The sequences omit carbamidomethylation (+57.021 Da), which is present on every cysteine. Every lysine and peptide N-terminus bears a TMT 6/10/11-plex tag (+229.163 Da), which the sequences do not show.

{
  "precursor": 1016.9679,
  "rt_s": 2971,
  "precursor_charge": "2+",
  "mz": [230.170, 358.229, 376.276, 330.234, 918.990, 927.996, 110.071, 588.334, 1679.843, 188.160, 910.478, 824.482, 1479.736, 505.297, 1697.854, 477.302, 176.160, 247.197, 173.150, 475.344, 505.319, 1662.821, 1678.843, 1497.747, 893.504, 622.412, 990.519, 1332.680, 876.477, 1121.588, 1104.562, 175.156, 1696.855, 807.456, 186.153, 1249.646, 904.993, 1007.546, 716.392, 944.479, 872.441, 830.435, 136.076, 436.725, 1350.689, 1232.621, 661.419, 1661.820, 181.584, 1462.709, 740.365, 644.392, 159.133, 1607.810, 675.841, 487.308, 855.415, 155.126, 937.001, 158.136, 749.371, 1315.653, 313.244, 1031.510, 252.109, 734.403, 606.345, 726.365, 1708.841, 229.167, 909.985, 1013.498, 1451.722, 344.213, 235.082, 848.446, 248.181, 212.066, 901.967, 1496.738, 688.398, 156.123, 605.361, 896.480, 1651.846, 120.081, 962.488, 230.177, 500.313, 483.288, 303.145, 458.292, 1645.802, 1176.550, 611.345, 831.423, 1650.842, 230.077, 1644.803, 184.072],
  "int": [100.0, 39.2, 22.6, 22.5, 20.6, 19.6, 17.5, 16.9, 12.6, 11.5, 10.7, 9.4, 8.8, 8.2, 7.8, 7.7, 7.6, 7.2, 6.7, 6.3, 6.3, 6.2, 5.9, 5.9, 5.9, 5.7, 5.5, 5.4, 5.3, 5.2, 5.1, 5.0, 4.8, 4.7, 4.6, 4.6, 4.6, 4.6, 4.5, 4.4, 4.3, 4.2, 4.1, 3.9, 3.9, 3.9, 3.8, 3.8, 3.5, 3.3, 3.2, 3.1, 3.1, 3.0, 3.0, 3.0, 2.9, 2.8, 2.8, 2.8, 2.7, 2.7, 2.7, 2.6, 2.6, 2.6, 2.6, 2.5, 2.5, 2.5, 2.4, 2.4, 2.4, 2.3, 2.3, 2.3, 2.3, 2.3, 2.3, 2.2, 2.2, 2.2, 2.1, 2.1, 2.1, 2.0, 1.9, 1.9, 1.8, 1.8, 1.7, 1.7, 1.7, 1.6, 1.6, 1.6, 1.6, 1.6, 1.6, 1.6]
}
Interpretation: QFT[Phospho]QNNS[Phospho]YREK (confidence 99%)
Elemental formula: C76[13C]8H133N21[15N]2O31P2
Share of listed intensity explained: 46%
Source protein: Clathrin heavy chain (PF3D7_1219100, Q8I5L6)
Observed mass: 2031.921 Da
Order taken from the database: T3-S7
Assigned peaks: 120.081 F immonium, 136.076 Y immonium, 230.170 tag ion, 330.234 a1, 358.229 b1, 376.276 y1, 477.302 a2, 487.308 y2-H2O, 505.297 b2, 505.319 y2, 588.334 b3-H3PO4, 644.392 y3-NH3, 661.419 y3, 716.392 b4-H3PO4, 807.456 y4-NH3, 824.482 y4, 830.435 b5-H3PO4, 893.504 y5-H3PO4, 944.479 b6-H3PO4, 1007.546 y6-H3PO4, 1121.588 y7-H3PO4, 1249.646 y8-H3PO4

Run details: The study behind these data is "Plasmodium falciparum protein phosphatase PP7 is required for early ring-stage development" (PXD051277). Biological source: Plasmodium falciparum 3D7. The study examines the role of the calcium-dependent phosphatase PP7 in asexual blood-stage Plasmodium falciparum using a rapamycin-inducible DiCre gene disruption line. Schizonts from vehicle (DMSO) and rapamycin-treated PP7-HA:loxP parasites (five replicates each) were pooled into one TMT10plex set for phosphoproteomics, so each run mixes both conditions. Sample details: strain: 3D7 DiCre PP7-HA:loxP; material: schizonts (saponin-lysed parasite pellet); medium: RPMI 1640 with Albumax II in human erythrocytes; extract: SMOAC phosphopeptide enrichment, basic reversed-phase fractionation; tmt channels: vehicle (DMSO) vs rapamycin-induced PP7 disruption, 5 each; fraction: fraction 4. The sample was digested using trypsin. Mass spectrometer Orbitrap Eclipse, fragmentation HCD.